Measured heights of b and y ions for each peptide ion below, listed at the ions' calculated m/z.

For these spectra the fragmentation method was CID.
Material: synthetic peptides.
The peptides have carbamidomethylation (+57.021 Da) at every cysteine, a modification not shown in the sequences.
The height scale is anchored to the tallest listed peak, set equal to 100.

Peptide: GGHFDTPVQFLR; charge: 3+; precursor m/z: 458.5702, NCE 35
175.12	6	y1
218.14	1	y3²⁺
282.17	20	y4²⁺
288.20	7	y2
308.13	2	b6²⁺
356.66	40	b7²⁺
380.23	27	y6²⁺
406.19	91	b8²⁺
430.75	5	y7²⁺
435.27	45	y3
470.22	25	b9²⁺
514.20	2	b5
543.75	9	b10²⁺
561.80	2	y9²⁺
563.33	100	y4
600.30	2	b11²⁺
615.25	14	b6
630.33	1	y10²⁺
658.84	7	y11²⁺
662.40	6	y5
712.30	1	b7
759.45	2	y6
811.37	12	b8

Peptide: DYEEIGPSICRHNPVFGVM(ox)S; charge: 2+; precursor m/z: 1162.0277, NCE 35
408.14	2	b3
409.18	1	y4
537.18	6	b4
556.24	10	y5
650.27	2	b5
707.29	2	b6
729.33	3	b12²⁺
752.36	21	y7
760.36	3	y13²⁺
786.35	14	b13²⁺
804.34	2	b7
808.89	5	y14²⁺
834.88	7	b14²⁺
837.40	14	y15²⁺
866.41	6	y8
884.41	27	b15²⁺
891.37	2	b8
893.94	12	y16²⁺
957.94	67	b16²⁺
986.45	38	b17²⁺
1003.47	19	y9
1004.46	22	b9
1022.98	10	y18²⁺
1035.99	100	b18²⁺
1104.51	85	y19²⁺
1109.51	47	b19²⁺
1319.60	7	y11
1320.59	9	b11
1432.68	4	y12
1457.65	17	b12
1519.71	2	y13
1571.69	42	b13
1616.77	6	y14
1673.79	9	y15
1767.81	13	b15
1914.88	3	b16
1915.92	4	y17

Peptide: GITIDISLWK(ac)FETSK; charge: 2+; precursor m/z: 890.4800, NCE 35
272.16	1	b3
335.19	15	y3
385.24	2	b4
464.24	17	y4
484.25	3	y7²⁺
500.27	9	b5
540.79	5	y8²⁺
584.31	1	y9²⁺
585.33	6	b10²⁺
611.30	46	y5
613.36	17	b6
640.85	6	y10²⁺
658.87	3	b11²⁺
698.36	5	y11²⁺
700.39	6	b7
723.39	2	b12²⁺
754.90	66	y12²⁺
781.41	48	y6
805.43	14	y13²⁺
813.47	14	b8
817.43	2	b14²⁺
861.97	46	y14²⁺
967.49	100	y7
999.55	19	b9
1080.57	31	y8
1167.60	82	y9
1169.66	18	b10
1280.69	18	y10
1316.72	12	b11
1395.72	24	y11
1445.77	26	b12
1508.80	3	y12
1546.82	12	b13
1609.85	2	y13
1633.85	9	b14

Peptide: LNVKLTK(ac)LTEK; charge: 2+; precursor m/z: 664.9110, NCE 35
228.13	32	b2
276.16	3	y2
284.69	1	b5²⁺
327.20	13	b3
377.20	14	y3
420.27	2	b7²⁺
437.77	6	y7²⁺
455.30	7	b4
476.81	1	b8²⁺
490.29	12	y4
501.81	17	y8²⁺
527.34	5	b9²⁺
551.35	46	y9²⁺
568.38	20	b5
591.86	2	b10²⁺
608.37	19	y10²⁺
660.39	4	y5
669.43	1	b6
761.44	63	y6
839.53	9	b7
874.52	100	y7
952.62	14	b8
1002.62	53	y8
1053.67	8	b9
1101.69	18	y9
1182.71	14	b10

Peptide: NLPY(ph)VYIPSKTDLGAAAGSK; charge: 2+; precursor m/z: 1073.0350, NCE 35
362.20	1	y4
433.24	2	y5
504.28	2	y6
553.30	2	y12²⁺
561.30	3	y7
568.22	1	b4
658.36	2	y14²⁺
667.29	4	b5
674.38	15	y8
736.35	2	b12²⁺
739.90	1	y15²⁺
789.41	3	y9
821.40	2	b14²⁺
830.35	11	b6
890.46	4	y10
927.96	3	b17²⁺
943.43	38	b7
956.47	1	b18²⁺
959.47	50	y18²⁺
999.98	5	b19²⁺
1016.01	7	y19²⁺
1018.55	6	y11
1040.49	48	b8
1105.58	3	y12
1127.52	2	b9
1202.64	100	y13
1315.72	12	y14
1471.69	10	b12
1478.78	11	y15
1577.85	3	y16
1584.77	2	b13
1712.83	2	b15
1783.87	2	b16
1820.88	1	y17
1854.90	2	b17
1917.94	1	y18

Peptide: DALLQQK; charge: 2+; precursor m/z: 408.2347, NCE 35
147.11	9	y1
187.07	26	b2
258.66	2	y4²⁺
275.17	13	y2
300.16	41	b3
315.20	29	y5²⁺
350.72	8	y6²⁺
403.23	3	y3
413.24	2	b4
516.31	100	y4
541.30	10	b5
629.40	79	y5
669.36	9	b6
700.44	2	y6

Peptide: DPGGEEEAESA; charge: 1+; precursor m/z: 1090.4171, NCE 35
456.17	3	b5
585.22	10	b6
635.25	2	y6
714.26	11	b7
785.29	34	b8
878.34	6	y9
914.34	100	b9
975.39	5	y10
1001.37	58	b10

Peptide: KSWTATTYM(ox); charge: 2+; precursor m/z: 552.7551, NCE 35
166.05	19	y1
216.13	2	b2
329.12	34	y2
402.21	11	b3
430.16	33	y3
470.23	4	b8²⁺
503.26	23	b4
531.21	59	y4
574.30	64	b5
602.25	24	y5
675.35	48	b6
703.30	17	y6
776.39	38	b7
889.38	7	y7
939.46	100	b8
976.41	1	y8